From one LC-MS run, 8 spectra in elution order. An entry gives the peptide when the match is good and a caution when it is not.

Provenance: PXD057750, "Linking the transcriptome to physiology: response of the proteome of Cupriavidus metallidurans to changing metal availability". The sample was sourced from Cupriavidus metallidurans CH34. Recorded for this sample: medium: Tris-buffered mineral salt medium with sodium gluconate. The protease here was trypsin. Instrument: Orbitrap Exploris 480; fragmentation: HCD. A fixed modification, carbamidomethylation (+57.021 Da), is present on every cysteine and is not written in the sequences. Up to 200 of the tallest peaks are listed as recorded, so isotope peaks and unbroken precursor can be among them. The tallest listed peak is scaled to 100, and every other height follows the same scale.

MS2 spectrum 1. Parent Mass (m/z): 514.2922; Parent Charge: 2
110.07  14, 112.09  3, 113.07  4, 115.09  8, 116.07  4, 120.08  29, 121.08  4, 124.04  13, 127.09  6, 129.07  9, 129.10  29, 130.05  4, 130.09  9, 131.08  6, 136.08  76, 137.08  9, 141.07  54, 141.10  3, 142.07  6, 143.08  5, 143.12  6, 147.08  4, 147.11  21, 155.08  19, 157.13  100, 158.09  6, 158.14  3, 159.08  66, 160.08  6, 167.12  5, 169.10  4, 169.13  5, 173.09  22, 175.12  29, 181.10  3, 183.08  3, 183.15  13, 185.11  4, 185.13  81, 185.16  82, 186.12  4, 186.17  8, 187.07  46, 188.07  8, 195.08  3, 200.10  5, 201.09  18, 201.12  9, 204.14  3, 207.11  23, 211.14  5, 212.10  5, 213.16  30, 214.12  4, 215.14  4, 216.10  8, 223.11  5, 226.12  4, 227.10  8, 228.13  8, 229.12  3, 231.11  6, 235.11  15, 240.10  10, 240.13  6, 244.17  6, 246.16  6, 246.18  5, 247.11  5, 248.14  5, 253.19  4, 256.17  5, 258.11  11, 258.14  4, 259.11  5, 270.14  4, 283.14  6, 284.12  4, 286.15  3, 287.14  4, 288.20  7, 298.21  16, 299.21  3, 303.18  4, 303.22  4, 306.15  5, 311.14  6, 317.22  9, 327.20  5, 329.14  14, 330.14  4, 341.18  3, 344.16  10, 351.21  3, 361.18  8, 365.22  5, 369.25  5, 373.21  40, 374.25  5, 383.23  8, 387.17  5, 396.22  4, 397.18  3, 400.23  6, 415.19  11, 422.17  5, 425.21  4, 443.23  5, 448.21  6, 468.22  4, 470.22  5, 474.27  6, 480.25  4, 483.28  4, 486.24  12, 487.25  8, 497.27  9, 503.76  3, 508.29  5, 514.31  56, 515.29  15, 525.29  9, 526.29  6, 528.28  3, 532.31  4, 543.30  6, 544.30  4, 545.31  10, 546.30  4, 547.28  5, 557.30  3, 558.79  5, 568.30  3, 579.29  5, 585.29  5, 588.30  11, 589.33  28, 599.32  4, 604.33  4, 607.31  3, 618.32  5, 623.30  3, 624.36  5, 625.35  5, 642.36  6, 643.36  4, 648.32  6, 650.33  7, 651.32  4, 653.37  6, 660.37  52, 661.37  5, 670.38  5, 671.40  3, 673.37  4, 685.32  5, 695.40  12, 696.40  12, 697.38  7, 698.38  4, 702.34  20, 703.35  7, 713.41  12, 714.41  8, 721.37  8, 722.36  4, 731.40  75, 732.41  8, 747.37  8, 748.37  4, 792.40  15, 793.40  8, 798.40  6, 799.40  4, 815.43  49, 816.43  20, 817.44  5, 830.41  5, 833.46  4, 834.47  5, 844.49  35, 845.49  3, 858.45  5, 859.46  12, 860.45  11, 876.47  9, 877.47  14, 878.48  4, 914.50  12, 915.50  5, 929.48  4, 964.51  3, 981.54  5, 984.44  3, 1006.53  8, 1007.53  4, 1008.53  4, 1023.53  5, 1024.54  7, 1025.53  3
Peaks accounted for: 129.10 (y1-H2O), 130.09 (y1-NH3), 147.11 (y1), 185.16 (a2), 186.17 (a2 13C), 213.16 (b2), 258.14 (y2-H2O), 373.21 (y3), 470.22 (y4-NH3), 487.25 (y4), 588.30 (y5), 702.34 (y6), 703.35 (y6 13C), 798.40 (y7-NH3), 799.40 (y7-NH3 13C), 815.43 (y7), 816.43 (y7 13C), 817.44 (y7 13C2), 914.50 (y8), 915.50 (y8 13C)
Likeliest peptide: IVLNTNPEK (near certain)
Formula: C45H78N12O15; Mass error: -1.1 ppm; Share of listed intensity explained: 17%; Organism: Cupriavidus metallidurans
Probably co-isolated: AIIAAGSQAVK (2+, m/z 514.81): 185.13 (b2), 246.18 (y2), 298.21 (b3), 317.22 (y3), 369.25 (b4), 532.31 (y5), 589.33 (y6), 660.37 (y7), 731.40 (y8), 844.49 (y9)

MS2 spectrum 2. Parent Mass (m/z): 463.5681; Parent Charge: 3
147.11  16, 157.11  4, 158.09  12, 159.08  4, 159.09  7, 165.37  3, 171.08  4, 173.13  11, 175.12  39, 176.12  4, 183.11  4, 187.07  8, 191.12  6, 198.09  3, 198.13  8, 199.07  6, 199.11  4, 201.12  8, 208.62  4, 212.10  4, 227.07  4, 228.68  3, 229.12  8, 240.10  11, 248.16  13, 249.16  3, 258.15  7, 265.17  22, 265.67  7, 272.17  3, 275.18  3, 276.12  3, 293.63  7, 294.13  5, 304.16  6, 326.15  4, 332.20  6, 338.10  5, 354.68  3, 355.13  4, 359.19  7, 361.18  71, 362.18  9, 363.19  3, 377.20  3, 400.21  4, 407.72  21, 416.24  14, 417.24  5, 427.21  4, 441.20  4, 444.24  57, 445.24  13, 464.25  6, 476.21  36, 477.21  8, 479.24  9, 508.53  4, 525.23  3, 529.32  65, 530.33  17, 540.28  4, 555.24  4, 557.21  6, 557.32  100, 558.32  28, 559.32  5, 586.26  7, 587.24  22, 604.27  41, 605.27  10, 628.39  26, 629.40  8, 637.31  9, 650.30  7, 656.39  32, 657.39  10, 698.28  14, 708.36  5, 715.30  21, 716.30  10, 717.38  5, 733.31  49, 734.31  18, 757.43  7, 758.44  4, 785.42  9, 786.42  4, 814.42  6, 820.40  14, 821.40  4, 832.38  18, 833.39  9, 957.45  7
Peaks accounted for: 157.11 (y1-H2O), 158.09 (y1-NH3), 159.08 (internal-GE-CO), 159.09 (immonium W), 175.12 (y1), 176.12 (y1 13C), 187.07 (internal-GE), 201.12 (internal-VE-CO), 229.12 (internal-VE), 258.15 (b2), 293.63 (y5-H2O++), 304.16 (y2), 361.18 (y3), 362.18 (y3 13C), 416.24 (a3), 417.24 (a3 13C), 427.21 (b3-NH3), 444.24 (b3), 445.24 (b3 13C), 476.21 (y4), 477.21 (y4 13C), 529.32 (a4), 530.33 (a4 13C), 557.32 (b4), 558.32 (b4 13C), 559.32 (b4 13C2), 586.26 (y5-H2O), 587.24 (y5-NH3), 604.27 (y5), 605.27 (y5 13C), 628.39 (a5), 629.40 (a5 13C), 656.39 (b5), 657.39 (b5 13C), 715.30 (y6-H2O), 716.30 (y6-H2O 13C), 733.31 (y6), 734.31 (y6 13C), 757.43 (a6), 758.44 (a6 13C), 785.42 (b6), 786.42 (b6 13C), 832.38 (y7), 833.39 (y7 13C)
Likeliest peptide: RTWIVEQDGER (near certain)
Formula: C59H93N19O20; Mass error: -1.4 ppm; Share of listed intensity explained: 73%; Organism: Cupriavidus metallidurans

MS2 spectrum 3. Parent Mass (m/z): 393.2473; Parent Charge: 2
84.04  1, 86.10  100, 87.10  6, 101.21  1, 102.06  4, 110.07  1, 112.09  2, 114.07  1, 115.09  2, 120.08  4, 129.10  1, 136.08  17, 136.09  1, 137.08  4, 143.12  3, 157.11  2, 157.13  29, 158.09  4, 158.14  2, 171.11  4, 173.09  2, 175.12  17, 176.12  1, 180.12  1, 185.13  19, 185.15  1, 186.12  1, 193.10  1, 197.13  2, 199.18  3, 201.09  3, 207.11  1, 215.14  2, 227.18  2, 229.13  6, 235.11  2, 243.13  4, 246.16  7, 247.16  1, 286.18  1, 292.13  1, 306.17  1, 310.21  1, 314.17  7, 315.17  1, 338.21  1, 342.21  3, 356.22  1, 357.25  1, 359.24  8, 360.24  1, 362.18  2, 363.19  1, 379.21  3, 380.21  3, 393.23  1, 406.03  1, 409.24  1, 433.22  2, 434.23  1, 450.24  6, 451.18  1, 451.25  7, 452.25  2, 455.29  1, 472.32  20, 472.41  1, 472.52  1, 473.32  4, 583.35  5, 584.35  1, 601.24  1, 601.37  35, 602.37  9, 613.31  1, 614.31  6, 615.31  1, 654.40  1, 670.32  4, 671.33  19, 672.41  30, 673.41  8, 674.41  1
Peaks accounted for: 84.04 (immonium E-H2O), 86.10 (immonium L/I), 87.10 (immonium L/I 13C), 102.06 (immonium E), 112.09 (immonium R-NH3), 157.11 (y1-H2O), 157.13 (a2), 158.09 (y1-NH3), 158.14 (a2 13C), 173.09 (internal-AE-CO), 175.12 (y1), 176.12 (y1 13C), 185.13 (b2), 199.18 (internal-LI-CO), 201.09 (internal-AE), 215.14 (internal-EL-CO), 227.18 (internal-LI), 229.13 (y2-NH3), 243.13 (internal-EL), 246.16 (y2), 247.16 (y2 13C), 286.18 (a3), 314.17 (b3), 315.17 (b3 13C), 338.21 (internal-ELI-H2O), 342.21 (y3-NH3), 356.22 (internal-ELI), 359.24 (y3), 360.24 (y3 13C), 409.24 (b4-H2O), 455.29 (y4-NH3), 472.32 (y4), 473.32 (y4 13C), 583.35 (y5-H2O), 584.35 (y5-H2O 13C), 601.37 (y5), 602.37 (y5 13C), 654.40 (y6-H2O), 672.41 (y6), 673.41 (y6 13C)
Likeliest peptide: LAELIAR (very likely)
Formula: C35H64N10O10; Mass error: -0.8 ppm; Share of listed intensity explained: 75%

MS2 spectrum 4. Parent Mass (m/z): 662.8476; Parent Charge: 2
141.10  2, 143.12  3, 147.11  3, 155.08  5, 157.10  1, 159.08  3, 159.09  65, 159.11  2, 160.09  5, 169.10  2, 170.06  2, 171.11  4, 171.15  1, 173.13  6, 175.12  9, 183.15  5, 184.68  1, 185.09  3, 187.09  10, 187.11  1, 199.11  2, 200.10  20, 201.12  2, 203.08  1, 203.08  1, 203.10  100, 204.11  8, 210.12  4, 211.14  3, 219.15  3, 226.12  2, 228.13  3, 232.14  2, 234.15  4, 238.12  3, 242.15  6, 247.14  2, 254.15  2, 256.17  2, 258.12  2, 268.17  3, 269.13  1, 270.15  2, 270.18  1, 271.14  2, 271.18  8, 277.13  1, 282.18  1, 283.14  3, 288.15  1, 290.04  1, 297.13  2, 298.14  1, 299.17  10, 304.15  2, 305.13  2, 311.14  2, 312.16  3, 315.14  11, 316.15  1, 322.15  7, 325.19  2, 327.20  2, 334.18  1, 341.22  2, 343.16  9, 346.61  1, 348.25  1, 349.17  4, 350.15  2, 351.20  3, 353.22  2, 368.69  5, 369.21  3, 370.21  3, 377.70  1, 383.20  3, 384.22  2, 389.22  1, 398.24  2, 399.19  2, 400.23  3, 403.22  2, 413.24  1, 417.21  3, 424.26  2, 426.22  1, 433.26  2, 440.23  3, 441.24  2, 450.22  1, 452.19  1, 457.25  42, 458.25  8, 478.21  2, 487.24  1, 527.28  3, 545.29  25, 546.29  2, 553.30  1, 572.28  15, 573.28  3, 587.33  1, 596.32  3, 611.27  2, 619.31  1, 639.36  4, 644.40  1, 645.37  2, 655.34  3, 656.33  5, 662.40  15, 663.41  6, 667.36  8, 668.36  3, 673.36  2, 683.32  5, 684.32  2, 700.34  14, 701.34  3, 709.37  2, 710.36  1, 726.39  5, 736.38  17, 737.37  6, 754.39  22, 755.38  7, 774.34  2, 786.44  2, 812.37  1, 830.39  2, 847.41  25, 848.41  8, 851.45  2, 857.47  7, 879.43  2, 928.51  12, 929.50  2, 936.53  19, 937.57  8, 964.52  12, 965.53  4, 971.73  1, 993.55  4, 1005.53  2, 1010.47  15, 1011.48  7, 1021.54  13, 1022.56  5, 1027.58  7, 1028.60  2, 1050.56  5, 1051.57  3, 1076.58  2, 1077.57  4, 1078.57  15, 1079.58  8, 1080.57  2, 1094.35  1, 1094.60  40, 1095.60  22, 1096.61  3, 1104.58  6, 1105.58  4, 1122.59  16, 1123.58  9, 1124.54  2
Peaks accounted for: 185.09 (y2-H2O), 203.10 (y2), 204.11 (y2 13C), 268.17 (internal-PIG), 304.15 (y3), 343.16 (y4-H2O), 368.69 (b6-H2O++), 369.21 (internal-ASPI), 377.70 (b6++), 426.22 (b7++), 433.26 (b3), 553.30 (y6-H2O), 596.32 (b4), 639.36 (a5), 667.36 (b5), 668.36 (b5 13C), 726.39 (a6), 736.38 (b6-H2O), 754.39 (b6), 851.45 (b7), 936.53 (a8), 964.52 (b8), 965.53 (b8 13C), 1005.53 (y10), 1021.54 (b9), 1094.60 (a10), 1095.60 (a10 13C), 1096.61 (a10 13C2), 1104.58 (b10-H2O), 1105.58 (b10-H2O 13C), 1122.59 (b10), 1123.58 (b10 13C)
Likeliest peptide: RYIYASPIGTPS (near certain)
Formula: C61H93N15O18; Mass error: -1.2 ppm; Share of listed intensity explained: 36%; Organism: Cupriavidus metallidurans
Probably co-isolated: GAAVVAALQPVDSK (2+, m/z 663.37): 147.11 (y1), 200.10 (b3), 234.15 (y2), 299.17 (b4), 349.17 (y3), 398.24 (b5), 545.29 (y5), 786.44 (y7), 857.47 (y8), 928.51 (y9), 1027.58 (y10)

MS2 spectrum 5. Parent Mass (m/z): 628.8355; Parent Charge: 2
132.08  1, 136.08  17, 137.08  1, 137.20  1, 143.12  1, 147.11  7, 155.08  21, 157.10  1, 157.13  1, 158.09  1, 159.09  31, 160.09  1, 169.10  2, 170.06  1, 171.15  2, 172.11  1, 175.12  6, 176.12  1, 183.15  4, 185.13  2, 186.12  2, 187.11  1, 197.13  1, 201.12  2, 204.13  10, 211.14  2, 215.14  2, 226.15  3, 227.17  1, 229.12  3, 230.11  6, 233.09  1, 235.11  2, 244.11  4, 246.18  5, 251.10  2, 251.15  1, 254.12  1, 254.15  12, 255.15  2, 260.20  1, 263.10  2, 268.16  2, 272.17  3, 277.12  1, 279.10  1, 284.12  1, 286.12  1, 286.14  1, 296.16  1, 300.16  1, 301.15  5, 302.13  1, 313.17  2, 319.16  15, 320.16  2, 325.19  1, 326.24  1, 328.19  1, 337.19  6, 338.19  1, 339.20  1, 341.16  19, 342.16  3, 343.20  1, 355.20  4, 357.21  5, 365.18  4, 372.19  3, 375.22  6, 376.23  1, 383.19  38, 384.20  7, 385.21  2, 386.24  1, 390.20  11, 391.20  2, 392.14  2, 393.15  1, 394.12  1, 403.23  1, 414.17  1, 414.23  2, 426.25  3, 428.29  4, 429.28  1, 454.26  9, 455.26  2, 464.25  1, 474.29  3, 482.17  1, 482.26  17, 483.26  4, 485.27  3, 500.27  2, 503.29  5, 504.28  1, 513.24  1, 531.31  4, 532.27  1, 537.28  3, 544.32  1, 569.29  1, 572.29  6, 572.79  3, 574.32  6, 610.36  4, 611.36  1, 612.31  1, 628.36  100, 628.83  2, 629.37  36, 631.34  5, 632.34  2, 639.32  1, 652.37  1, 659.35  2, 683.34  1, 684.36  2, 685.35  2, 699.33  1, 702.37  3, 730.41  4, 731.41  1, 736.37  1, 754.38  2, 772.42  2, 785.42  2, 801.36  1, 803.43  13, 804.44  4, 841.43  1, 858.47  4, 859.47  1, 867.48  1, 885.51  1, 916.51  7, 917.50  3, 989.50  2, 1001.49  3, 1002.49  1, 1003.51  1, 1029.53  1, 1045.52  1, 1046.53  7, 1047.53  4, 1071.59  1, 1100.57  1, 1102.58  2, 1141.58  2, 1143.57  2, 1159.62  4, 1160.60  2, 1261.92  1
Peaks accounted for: 158.09 (y1-NH3), 175.12 (y1), 176.12 (y1 13C), 183.15 (a2), 211.14 (b2), 268.16 (b3), 403.23 (y3), 532.27 (y4), 572.29 (y10++), 572.79 (y10++ 13C), 628.83 (precursor++), 631.34 (y5), 632.34 (y5 13C), 730.41 (y6), 731.41 (y6 13C), 841.43 (y7-NH3), 858.47 (y7), 859.47 (y7 13C), 989.50 (y8), 1046.53 (y9), 1047.53 (y9 13C), 1143.57 (y10)
Likeliest peptide: LPGMQVVELDR (very likely)
Formula: C54H93N15O17S; Mass error: -2.4 ppm; Share of listed intensity explained: 9%; Organism: Cupriavidus metallidurans
Probably co-isolated: YDDFELVGYESHPAIK (3+, m/z 628.30): 147.11 (y1), 260.20 (y2), 279.10 (b2), 394.12 (b3), 428.29 (y4), 652.37 (y6), 1100.57 (y10)

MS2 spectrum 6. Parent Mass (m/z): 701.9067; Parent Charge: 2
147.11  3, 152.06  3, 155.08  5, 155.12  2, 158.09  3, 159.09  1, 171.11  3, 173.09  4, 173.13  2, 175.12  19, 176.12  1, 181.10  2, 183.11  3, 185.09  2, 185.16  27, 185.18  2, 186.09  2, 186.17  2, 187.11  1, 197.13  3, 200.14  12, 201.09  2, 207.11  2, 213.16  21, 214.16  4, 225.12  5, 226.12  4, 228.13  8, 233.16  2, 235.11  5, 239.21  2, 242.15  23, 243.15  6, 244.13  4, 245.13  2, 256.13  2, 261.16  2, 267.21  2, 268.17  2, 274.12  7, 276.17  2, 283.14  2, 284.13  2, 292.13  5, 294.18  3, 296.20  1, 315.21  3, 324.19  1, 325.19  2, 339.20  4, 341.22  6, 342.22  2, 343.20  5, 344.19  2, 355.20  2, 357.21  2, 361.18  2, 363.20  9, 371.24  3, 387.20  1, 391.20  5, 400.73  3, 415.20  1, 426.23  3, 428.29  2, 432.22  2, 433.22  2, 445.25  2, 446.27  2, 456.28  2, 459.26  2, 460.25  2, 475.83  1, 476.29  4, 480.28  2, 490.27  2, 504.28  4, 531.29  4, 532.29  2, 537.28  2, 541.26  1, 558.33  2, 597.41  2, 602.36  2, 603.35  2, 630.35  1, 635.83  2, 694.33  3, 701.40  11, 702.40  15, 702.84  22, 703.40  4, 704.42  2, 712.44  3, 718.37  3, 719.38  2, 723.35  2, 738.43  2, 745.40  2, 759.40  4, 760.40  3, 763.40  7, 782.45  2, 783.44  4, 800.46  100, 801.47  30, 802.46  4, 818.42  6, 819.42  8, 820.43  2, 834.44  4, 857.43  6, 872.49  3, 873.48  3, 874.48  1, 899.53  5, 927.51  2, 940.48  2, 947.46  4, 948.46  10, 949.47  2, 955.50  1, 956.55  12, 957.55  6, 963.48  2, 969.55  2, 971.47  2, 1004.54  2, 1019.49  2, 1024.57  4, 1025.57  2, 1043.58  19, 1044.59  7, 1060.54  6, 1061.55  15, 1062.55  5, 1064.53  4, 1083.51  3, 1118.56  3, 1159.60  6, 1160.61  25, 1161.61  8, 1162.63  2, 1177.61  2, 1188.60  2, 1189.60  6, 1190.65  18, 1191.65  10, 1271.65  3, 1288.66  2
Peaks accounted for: 158.09 (y1-NH3), 171.11 (internal-VA), 175.12 (y1), 176.12 (y1 13C), 185.16 (a2), 186.17 (a2 13C), 197.13 (internal-VP), 207.11 (internal-FS-CO), 213.16 (b2), 214.16 (b2 13C), 226.12 (internal-SGV-H2O), 233.16 (internal-LF-CO), 235.11 (internal-FS), 244.13 (internal-SGV), 245.13 (internal-SGV 13C), 256.13 (internal-PTG), 261.16 (internal-LF), 274.12 (internal-FSG-H2O), 276.17 (y2), 292.13 (internal-FSG), 342.22 (b3-H2O), 343.20 (y7-H2O++), 355.20 (internal-GVPT), 391.20 (internal-FSGV), 400.73 (y8++), 426.23 (internal-PTGVA), 446.27 (y4), 476.29 (a5), 504.28 (b5), 602.36 (y6), 603.35 (b6), 782.45 (y8-H2O), 783.44 (b8-H2O), 800.46 (y8), 801.47 (y8 13C), 802.46 (y8 13C2), 899.53 (y9), 956.55 (y10), 957.55 (y10 13C), 1043.58 (y11), 1190.65 (y12), 1191.65 (y12 13C)
Likeliest peptide: VLFSGVPTGVAVTR (near certain)
Formula: C64H107N17O18; Mass error: +0.6 ppm; Share of listed intensity explained: 46%; Organism: Cupriavidus metallidurans
Probably co-isolated: NLLTEAPGESVFK (2+, m/z 702.87): 147.11 (y1), 228.13 (b2), 294.18 (y2), 341.22 (b3), 480.28 (y4), 963.48 (y9), 1064.53 (y10), 1177.61 (y11)

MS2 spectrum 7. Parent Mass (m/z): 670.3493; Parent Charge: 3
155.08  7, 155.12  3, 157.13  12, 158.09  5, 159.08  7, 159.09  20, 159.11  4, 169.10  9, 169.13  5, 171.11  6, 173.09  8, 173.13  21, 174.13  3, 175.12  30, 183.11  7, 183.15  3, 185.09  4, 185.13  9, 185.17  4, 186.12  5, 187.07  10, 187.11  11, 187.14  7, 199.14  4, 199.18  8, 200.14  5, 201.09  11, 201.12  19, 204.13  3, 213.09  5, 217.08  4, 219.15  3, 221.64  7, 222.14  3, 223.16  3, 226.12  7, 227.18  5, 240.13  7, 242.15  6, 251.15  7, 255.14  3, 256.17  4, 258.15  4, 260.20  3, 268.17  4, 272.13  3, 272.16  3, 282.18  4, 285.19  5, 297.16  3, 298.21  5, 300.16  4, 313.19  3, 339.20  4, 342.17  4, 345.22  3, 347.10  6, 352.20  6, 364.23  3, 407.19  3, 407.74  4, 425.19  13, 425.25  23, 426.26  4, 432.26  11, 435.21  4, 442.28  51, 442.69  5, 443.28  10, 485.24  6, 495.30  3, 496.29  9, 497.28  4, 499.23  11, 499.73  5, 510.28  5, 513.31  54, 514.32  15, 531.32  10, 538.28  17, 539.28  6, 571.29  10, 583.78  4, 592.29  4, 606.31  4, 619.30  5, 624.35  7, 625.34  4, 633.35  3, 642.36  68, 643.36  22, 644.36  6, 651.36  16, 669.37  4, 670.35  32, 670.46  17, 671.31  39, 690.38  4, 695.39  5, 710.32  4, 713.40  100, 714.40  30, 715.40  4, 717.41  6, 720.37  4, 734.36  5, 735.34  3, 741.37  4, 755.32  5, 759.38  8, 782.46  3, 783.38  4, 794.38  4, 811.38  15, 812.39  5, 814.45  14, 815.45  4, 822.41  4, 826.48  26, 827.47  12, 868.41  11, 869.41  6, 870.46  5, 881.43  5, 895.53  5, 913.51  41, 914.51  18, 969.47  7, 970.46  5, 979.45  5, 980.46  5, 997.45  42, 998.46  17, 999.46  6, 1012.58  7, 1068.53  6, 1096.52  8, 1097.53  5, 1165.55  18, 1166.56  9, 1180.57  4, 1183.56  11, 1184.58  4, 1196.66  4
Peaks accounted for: 155.08 (internal-PG), 157.13 (internal-LA-CO), 158.09 (y1-NH3), 159.08 (internal-GE-CO), 159.09 (immonium W), 169.10 (internal-AP), 171.11 (internal-GL), 173.09 (internal-AE-CO), 173.13 (internal-SL-CO), 174.13 (internal-SL-CO 13C), 175.12 (y1), 183.11 (internal-SL-H2O), 185.13 (internal-LA), 187.07 (internal-GE), 187.11 (internal-VS), 199.18 (internal-LL-CO), 201.09 (internal-AE), 201.12 (internal-SL), 221.64 (y4++), 222.14 (y4++ 13C), 223.16 (internal-HL-CO), 226.12 (internal-APG), 227.18 (internal-LL), 251.15 (internal-HL), 268.17 (internal-PGL), 272.13 (internal-AEA), 272.16 (internal-SLA), 339.20 (internal-APGL), 345.22 (y3), 347.10 (internal-CGE), 352.20 (internal-THL), 407.19 (b3-H2O), 425.19 (b3), 425.25 (y4-NH3), 426.26 (y4-NH3 13C), 442.28 (y4), 443.28 (y4 13C), 496.29 (y5-NH3), 499.23 (b8++), 499.73 (b8++ 13C), 510.28 (a4), 513.31 (y5), 514.32 (y5 13C), 538.28 (b4), 539.28 (b4 13C), 592.29 (b10++), 624.35 (y6-H2O), 625.34 (y6-NH3), 633.35 (b5-H2O), 642.36 (y6), 643.36 (y6 13C), 644.36 (y6 13C2), 651.36 (b5), 695.39 (y7-H2O), 713.40 (y7), 714.40 (y7 13C), 715.40 (y7 13C2), 811.38 (b6), 812.39 (b6 13C), 826.48 (y8), 827.47 (y8 13C), 868.41 (b7), 869.41 (b7 13C), 913.51 (y9), 914.51 (y9 13C), 979.45 (b8-H2O), 997.45 (b8), 998.46 (b8 13C), 999.46 (b8 13C2), 1012.58 (y10), 1068.53 (a9), 1096.52 (b9), 1097.53 (b9 13C), 1165.55 (b10-H2O), 1166.56 (b10-H2O 13C), 1183.56 (b10)
Likeliest peptide: WTHLLCGEVSLAEAPGLR (near certain)
Formula: C89H141N25O26S; Mass error: +3.0 ppm; Share of listed intensity explained: 72%; Organism: Cupriavidus metallidurans

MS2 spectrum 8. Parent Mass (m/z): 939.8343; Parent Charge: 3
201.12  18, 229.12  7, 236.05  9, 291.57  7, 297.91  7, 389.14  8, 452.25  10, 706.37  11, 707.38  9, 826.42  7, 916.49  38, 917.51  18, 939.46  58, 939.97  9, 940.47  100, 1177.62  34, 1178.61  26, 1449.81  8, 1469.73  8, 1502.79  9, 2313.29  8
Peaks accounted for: 201.12 (a2), 229.12 (b2), 706.37 (y6), 707.38 (y6 13C), 826.42 (b8), 1177.62 (y10), 1178.61 (y10 13C)
Likeliest peptide: DIGQLEVAVFNIGANVNFPILETTSR (toss-up)